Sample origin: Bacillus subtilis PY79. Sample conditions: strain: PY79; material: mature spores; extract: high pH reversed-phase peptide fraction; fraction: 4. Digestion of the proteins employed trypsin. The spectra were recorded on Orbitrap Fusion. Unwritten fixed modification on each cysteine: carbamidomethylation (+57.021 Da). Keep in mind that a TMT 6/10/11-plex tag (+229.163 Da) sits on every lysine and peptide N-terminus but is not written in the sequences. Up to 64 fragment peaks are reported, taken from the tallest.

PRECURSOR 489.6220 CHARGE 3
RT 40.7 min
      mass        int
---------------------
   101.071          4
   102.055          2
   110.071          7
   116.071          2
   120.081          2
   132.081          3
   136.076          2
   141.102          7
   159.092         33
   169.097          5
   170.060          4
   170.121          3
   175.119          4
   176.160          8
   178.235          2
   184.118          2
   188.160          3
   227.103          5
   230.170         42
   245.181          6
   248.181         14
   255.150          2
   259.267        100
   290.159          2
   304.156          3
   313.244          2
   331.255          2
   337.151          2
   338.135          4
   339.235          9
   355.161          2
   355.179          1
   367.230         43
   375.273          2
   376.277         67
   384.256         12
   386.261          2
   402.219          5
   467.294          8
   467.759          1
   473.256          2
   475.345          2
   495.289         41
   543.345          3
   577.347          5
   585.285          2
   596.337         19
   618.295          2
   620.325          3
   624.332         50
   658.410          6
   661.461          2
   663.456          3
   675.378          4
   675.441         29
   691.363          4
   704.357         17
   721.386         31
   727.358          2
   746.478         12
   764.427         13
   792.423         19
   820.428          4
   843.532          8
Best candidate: HQEPAWLK
Assignment confidence: 99%
Also possible: none
Modifications: only the fixed ones; Chemical formula: C63[13C]8H109N15[15N]2O16; Precursor error: -0.4 ppm; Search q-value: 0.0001; Protein's organism: Bacillus subtilis; Residues whose order the peaks leave open: none
Assigned peaks: 376.277 y1+ | 624.332 b3+ | 367.230 b1+ | 230.170 cleaved tag | 495.289 b2+ | 159.092 Imm-W | 721.386 b4+ | 675.441 y3+ | 792.423 b5+ | 596.337 a3+ | 704.357 b4-NH3+ | 764.427 a5+ | 746.478 y4+ | 339.235 a1+ | 467.294 a2+ | 843.532 y5+ | 110.071 Imm-H | 141.102 internal PA-CO | 245.181 y2++ | 658.410 y3-NH3+ | 169.097 internal PA | 227.103 internal EP | 101.071 Imm-Q | 304.156 b3-NH3++ | 184.118 b1++ | 102.055 Imm-E | 337.151 internal QEP-H2O | 355.161 internal QEP | 355.179 internal PAW